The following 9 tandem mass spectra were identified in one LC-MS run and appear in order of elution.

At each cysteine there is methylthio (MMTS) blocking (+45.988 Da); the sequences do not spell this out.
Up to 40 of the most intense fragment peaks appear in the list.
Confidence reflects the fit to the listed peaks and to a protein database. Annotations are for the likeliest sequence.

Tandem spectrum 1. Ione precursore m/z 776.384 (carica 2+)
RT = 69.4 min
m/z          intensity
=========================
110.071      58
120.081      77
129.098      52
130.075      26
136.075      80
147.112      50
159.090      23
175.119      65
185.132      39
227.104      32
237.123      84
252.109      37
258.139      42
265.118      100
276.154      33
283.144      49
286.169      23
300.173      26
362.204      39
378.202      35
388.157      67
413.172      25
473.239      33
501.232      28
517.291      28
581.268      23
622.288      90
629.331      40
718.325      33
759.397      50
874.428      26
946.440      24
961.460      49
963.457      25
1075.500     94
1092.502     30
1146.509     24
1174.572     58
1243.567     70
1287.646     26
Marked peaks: {"265.118": "b2", "1075.500": "y10", "237.123": "a2", "136.075": "imm(Y)", "175.119": "y1", "1174.572": "y11", "759.397": "y7", "961.460": "y9", "378.202": "b3", "874.428": "y8", "1287.646": "y12"}
Best hit: TYLVNSDGEEVAVR
Estimated confidence: 0.99
Alternative assignments: n/a

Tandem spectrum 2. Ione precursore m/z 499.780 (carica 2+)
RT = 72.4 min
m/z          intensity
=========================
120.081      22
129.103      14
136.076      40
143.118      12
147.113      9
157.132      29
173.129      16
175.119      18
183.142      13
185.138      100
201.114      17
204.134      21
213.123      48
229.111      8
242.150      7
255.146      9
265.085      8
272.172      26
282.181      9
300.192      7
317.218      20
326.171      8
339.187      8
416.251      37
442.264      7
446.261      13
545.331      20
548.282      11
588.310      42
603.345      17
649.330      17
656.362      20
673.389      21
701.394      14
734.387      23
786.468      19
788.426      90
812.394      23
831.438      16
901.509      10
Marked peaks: {"204.134": "y2", "673.389": "y6", "317.218": "y3", "545.331": "y5", "656.362": "y6-NH3", "786.468": "y7", "129.103": "y1-H2O", "446.261": "y4", "147.113": "y1", "326.171": "b3", "442.264": "y8^2+", "300.192": "y3-NH3"}
Best hit: DPLQVELGK
Estimated confidence: 0.99
Alternative assignments: n/a

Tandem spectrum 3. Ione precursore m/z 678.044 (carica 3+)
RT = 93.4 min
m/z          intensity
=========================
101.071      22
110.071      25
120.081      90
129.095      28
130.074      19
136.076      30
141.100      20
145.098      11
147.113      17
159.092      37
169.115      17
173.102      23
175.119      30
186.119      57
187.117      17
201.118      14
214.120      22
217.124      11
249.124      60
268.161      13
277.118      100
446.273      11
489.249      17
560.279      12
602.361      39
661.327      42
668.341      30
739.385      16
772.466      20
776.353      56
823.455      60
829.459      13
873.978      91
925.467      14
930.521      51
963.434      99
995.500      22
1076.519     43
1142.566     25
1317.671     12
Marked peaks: {"873.978": "y17^2+", "823.455": "y16^2+", "930.521": "y18^2+", "602.361": "y6", "136.076": "imm(Y)", "175.119": "y1", "772.466": "y8", "1317.671": "b13", "446.273": "y4", "145.098": "a2"}
Best hit: ATLTGLRPGTEYGIGVTAVR
Estimated confidence: 0.90
Alternative assignments: n/a

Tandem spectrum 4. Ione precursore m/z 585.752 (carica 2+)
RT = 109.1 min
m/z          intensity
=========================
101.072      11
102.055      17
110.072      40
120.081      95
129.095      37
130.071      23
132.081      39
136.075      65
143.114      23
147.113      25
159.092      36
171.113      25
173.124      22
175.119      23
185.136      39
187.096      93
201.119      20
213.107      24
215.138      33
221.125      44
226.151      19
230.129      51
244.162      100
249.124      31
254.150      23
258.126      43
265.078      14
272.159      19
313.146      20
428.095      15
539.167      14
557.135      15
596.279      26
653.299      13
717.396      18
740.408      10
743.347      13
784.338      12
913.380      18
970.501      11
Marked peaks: {"136.075": "imm(Y)", "230.129": "a2", "258.126": "b2", "159.092": "imm(W)", "147.113": "y1", "913.380": "y7", "102.055": "imm(E)", "428.095": "YCD internal", "557.135": "EYCD internal", "784.338": "y6"}
Best hit: AWEYCDIPK
Estimated confidence: 0.99
Alternative assignments: n/a

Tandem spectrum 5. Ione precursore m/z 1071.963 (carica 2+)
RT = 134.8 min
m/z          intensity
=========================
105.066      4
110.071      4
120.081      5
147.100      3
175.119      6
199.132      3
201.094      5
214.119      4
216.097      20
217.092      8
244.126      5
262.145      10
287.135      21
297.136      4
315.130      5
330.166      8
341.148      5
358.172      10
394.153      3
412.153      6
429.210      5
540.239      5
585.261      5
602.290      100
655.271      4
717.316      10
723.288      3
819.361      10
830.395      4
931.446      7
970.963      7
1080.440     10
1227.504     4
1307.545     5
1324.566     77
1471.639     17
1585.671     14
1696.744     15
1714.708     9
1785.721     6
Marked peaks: {"602.290": "y5", "1324.566": "y11", "287.135": "b3", "216.097": "b2", "1471.639": "y12", "1585.671": "y13", "1080.440": "y9", "717.316": "y6", "358.172": "b4", "819.361": "b8", "1714.708": "y14", "330.166": "TID internal", "931.446": "y8", "175.119": "y1", "585.261": "y5-NH3", "1307.545": "y11-NH3", "341.148": "b4-NH3", "540.239": "b6-H2O", "120.081": "imm(F)", "429.210": "b5", "315.130": "AEN internal", "655.271": "b7-NH3", "214.119": "AAA internal", "1227.504": "y10", "830.395": "y7", "723.288": "PFCTID internal"}
Best hit: SQAAAENFPFCTIDPNESR
Estimated confidence: 0.99
Alternative assignments: n/a

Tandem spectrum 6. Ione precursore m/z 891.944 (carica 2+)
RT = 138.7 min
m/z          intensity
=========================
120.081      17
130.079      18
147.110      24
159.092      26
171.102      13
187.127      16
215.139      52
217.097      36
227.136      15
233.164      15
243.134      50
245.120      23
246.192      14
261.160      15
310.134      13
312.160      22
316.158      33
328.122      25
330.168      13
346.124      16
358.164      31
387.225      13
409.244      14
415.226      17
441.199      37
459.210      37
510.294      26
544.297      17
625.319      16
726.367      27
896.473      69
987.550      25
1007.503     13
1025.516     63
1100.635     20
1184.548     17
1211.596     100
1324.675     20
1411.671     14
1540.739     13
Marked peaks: {"1211.596": "y10", "896.473": "y8", "1025.516": "y9", "215.139": "a2", "243.134": "b2", "459.210": "b4", "441.199": "b4-H2O", "358.164": "b3", "726.367": "y6", "159.092": "imm(W)", "510.294": "y4", "147.110": "y1", "1324.675": "y11", "625.319": "y5", "346.124": "EDT internal", "409.244": "y3", "330.168": "a3", "1540.739": "y13", "1007.503": "y9-H2O"}
Best hit: LEDTLWEGLTDTYVK
Estimated confidence: 0.99
Alternative assignments: n/a

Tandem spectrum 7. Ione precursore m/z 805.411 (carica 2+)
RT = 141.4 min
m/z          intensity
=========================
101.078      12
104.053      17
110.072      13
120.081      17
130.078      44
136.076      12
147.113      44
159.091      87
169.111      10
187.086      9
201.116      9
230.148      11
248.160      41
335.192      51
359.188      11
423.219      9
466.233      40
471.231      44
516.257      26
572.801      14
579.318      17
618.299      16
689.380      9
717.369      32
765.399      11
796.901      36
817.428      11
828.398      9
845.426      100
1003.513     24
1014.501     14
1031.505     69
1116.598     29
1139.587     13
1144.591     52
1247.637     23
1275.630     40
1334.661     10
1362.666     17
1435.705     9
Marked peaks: {"845.426": "b7", "159.091": "imm(W)", "1031.505": "b8", "1144.591": "b9", "335.192": "y3", "147.113": "y1", "471.231": "b4", "248.160": "y2", "466.233": "y4", "1275.630": "b10", "796.901": "precursor-NH3^2+", "717.369": "b6", "1116.598": "a9", "516.257": "b8^2+", "1003.513": "a8", "1247.637": "a10", "104.053": "imm(M)", "1362.666": "b11", "120.081": "imm(F)", "579.318": "y5", "618.299": "b5", "572.801": "b9^2+", "1139.587": "y9", "765.399": "y6", "359.188": "b6^2+", "817.428": "a7", "230.148": "y2-H2O", "1334.661": "a11", "423.219": "b7^2+", "828.398": "b7-NH3", "1435.705": "y12-H2O"}
Best hit: RAQDFVQWLMSTK
Estimated confidence: 0.99
Alternative assignments: n/a

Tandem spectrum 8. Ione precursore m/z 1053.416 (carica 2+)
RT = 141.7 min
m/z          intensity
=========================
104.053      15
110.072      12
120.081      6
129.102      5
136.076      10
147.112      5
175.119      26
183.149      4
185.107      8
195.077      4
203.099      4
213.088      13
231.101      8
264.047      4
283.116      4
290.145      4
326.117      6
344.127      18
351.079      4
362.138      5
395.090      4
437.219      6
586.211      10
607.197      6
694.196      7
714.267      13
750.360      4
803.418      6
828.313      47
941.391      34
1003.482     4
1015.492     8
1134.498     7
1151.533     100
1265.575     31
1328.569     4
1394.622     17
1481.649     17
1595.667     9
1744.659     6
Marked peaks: {"1151.533": "y9", "828.313": "y6", "941.391": "y7", "1265.575": "y10", "175.119": "y1", "344.127": "b3-H2O", "1481.649": "y12", "1394.622": "y11", "104.053": "imm(M)", "714.267": "y5", "213.088": "b2-H2O", "586.211": "y4", "231.101": "b2", "694.196": "b6-H2O", "1134.498": "y9-NH3", "437.219": "y3", "120.081": "imm(F)", "362.138": "b3", "264.047": "CN internal", "351.079": "CNS internal", "290.145": "y2", "203.099": "a2", "395.090": "MCN internal"}
Best hit: ETMCNSENPIINQCFDR
Estimated confidence: 0.99
Alternative assignments: n/a

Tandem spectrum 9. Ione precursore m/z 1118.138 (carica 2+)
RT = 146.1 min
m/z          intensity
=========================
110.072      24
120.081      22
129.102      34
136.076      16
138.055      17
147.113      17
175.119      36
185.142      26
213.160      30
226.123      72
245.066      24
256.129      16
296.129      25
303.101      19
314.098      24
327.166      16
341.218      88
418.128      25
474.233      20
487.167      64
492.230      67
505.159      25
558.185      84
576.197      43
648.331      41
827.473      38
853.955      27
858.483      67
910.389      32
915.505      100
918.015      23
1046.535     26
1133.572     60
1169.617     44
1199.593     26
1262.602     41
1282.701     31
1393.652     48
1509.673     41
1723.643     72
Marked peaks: {"341.218": "y3", "1169.617": "y10", "827.473": "y7", "129.102": "y1-H2O", "1282.701": "y11", "213.160": "b2", "918.015": "y17^2+", "120.081": "imm(F)", "147.113": "y1"}
Best hit: VLTSPASALLLDLNPNFKPPK
Estimated confidence: 0.90
Alternative assignments: n/a

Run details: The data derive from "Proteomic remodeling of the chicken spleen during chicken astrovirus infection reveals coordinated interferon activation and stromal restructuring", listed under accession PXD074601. The sample analysed here came from Gallus gallus. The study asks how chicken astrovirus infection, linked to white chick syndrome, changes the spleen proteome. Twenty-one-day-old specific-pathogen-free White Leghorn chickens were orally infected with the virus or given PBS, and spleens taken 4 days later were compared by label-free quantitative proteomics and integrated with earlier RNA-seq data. Sample conditions: strain: specific-pathogen-free White Leghorn; material: spleen; time: 4 days post-infection. Protease: trypsin. The measurements were made on Q Exactive.